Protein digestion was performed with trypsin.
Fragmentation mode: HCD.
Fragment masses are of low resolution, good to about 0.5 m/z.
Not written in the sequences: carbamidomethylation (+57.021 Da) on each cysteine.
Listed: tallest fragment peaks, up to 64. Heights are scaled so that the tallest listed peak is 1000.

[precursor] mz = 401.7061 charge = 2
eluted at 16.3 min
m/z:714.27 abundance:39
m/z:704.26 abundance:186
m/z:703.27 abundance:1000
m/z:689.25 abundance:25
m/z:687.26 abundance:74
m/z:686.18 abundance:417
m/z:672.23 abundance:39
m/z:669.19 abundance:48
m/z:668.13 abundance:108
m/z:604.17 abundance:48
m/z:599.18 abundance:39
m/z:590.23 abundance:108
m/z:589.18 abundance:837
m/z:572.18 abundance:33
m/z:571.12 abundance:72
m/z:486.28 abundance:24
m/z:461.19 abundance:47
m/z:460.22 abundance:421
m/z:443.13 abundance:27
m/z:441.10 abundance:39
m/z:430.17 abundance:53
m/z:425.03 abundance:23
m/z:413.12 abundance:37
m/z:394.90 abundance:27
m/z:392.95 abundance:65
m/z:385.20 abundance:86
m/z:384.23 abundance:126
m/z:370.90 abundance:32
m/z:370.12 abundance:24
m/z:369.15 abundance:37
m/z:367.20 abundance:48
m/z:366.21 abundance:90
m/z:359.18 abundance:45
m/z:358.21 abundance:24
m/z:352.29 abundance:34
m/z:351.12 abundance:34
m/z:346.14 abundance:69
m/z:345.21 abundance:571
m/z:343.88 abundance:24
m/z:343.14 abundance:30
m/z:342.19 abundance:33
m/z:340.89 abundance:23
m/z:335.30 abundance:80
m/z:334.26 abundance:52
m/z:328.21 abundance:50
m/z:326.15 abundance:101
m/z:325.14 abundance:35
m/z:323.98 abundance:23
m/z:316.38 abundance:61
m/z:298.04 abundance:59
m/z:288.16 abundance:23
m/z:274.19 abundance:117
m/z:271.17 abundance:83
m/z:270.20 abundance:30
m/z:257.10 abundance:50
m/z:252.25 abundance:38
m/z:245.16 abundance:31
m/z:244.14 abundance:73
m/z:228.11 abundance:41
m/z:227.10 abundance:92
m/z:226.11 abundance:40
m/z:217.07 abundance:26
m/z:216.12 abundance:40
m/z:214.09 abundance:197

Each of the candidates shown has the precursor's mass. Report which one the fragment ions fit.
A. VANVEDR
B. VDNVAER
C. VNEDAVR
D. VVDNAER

The answer is C.

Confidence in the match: 99%
Peaks accounted for: y2 +VR = 274.19, y3 +A = 345.21, y4 +D = 460.22, y5 +E = 589.18, y6 +N = 703.27, b2 +VN = 214.09, y2-NH3 = 257.10, y3-NH3 = 328.21, b3-H2O = 325.14, b3-NH3 = 326.15, b4-NH3 = 441.10, y4 isotope = 461.19, y5 isotope = 590.23, y6 isotope = 704.26